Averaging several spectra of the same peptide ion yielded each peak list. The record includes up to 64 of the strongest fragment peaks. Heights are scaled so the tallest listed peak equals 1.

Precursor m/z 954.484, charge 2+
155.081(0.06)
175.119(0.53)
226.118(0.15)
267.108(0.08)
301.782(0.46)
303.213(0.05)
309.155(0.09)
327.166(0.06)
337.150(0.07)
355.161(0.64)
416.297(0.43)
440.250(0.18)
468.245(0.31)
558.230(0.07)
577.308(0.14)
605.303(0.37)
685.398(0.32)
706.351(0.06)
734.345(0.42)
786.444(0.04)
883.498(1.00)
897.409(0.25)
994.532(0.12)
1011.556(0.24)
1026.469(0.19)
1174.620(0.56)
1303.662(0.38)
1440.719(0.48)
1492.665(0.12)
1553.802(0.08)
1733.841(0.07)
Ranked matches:
1. PGAEIHEYQPTPGDIKR	99%
Chemical formula: C84H130N24O27 | Bond coverage: 13 of 16 | Residues the ladder does not order: P1-G2, P12-D14
Peak assignments: 155.081 -> b2; 175.119 -> y1; 226.118 -> b3; 267.108 -> int HE; 303.213 -> y2; 327.166 -> a4; 337.150 -> b4-H2O; 355.161 -> b4; 416.297 -> y3; 440.250 -> a5; 468.245 -> b5; 558.230 -> int HEYQ; 577.308 -> a6; 605.303 -> b6; 685.398 -> y6; 706.351 -> a7; 734.345 -> b7; 786.444 -> y7; 883.498 -> y8; 897.409 -> b8; 994.532 -> y9-NH3; 1011.556 -> y9; 1174.620 -> y10; 1303.662 -> y11; 1440.719 -> y12; 1492.665 -> b14; 1553.802 -> y13; 1733.841 -> b16

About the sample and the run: Origin (species): Escherichia coli. MS2 fragmentation method: HCD.